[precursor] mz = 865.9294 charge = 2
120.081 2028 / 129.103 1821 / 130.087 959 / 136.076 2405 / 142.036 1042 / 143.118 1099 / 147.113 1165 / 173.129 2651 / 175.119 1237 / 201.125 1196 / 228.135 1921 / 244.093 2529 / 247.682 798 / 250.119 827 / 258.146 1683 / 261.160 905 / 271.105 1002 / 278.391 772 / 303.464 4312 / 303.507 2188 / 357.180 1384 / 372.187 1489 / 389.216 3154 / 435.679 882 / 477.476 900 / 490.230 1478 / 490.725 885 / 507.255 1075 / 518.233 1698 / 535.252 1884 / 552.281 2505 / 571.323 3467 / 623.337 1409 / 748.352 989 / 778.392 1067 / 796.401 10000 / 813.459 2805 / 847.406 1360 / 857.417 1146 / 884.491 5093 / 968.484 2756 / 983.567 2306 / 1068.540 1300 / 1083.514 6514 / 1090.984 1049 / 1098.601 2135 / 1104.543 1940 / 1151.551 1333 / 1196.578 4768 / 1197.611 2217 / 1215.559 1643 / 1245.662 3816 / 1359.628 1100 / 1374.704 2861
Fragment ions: 120.08 imm(F), 129.10 y1-H2O, 130.09 y1-NH3, 136.08 imm(Y), 147.11 y1, 258.15 b3, 372.19 b4, 389.22 y4, 507.26 a5, 518.23 b5-NH3, 535.25 b5, 552.28 y5, 796.40 y7, 857.42 precursor-NH3²⁺, 968.48 y9, 1083.51 y10
Match: SGINYIDTAPFYGQGK
Match probability: 90%
Chemical formula: C79H115N19O25; Calculated mass: 1729.8312 Da; Bond coverage: 9 of 15; From protein: GH17980p (Dmel\CG3397, Q9VGF1); Protein positions: 67-82; Residues the ladder does not order: S1-I3, T8-A9, P10-F11, G13-G15
Probable co-eluting peptide: DAGLEFDVAHTSVLTR [z=2] - 175.12 y1, 244.09 b3, 357.18 b4, 813.46 y7, 983.57 y9, 1245.66 y11, 1374.70 y12

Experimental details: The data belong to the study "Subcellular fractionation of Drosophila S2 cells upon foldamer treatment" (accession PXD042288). Source organism: Drosophila melanogaster. Experimental condition: material: cultured cells; medium: Schneider's Drosophila medium; time: 48 h. Enzyme used for proteolysis: trypsin. Precursors were fragmented using HCD; instrument: Q Exactive HF.